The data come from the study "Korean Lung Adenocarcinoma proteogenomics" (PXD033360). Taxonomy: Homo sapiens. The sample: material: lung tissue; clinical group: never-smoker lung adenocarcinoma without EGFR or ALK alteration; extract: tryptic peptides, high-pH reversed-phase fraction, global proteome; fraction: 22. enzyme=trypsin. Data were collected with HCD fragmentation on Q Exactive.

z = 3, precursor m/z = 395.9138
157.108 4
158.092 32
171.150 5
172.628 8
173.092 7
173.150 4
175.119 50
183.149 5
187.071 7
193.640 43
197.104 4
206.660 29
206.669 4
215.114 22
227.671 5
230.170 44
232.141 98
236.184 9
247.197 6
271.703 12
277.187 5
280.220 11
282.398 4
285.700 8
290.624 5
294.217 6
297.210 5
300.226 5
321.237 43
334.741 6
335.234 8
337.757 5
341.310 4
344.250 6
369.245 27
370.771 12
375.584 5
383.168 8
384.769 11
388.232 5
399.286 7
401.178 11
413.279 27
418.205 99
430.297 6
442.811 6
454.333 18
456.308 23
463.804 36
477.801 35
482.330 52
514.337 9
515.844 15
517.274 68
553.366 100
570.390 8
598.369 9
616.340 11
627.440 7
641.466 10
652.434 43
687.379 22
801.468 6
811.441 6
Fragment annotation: y1 (175.119); y2 (232.141); y4 (418.205); y5 (517.274); y6 (616.340); y7 (687.379); b1²⁺ (193.640); b3 (570.390); b3²⁺ (285.700); b4²⁺ (335.234); b5²⁺ (384.769); b6²⁺ (413.279); b7²⁺ (477.801); y1-H2O (157.108); y1-NH3 (158.092); y2-NH3 (215.114); y4-NH3 (401.178); b2-NH3 (482.330); b3-NH3 (553.366); b3-NH3²⁺ (277.187); b4-NH3 (652.434); internal GE (187.071); whole tag (230.170)
Candidate peptides:
1. (tmt)-RIAVVGEGR (confidence 0.99)
Elemental formula: C48[13C]4H93N16[15N]O14 | Explained intensity: 66% | Cleavages seen: 8 of 8 | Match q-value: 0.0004 | Protein match: WD repeat-containing protein 1 (WDR1, O75083) | Organism: Homo sapiens | Precursor neutral mass: 1184.720 Da | Order not fixed by the main ion series: none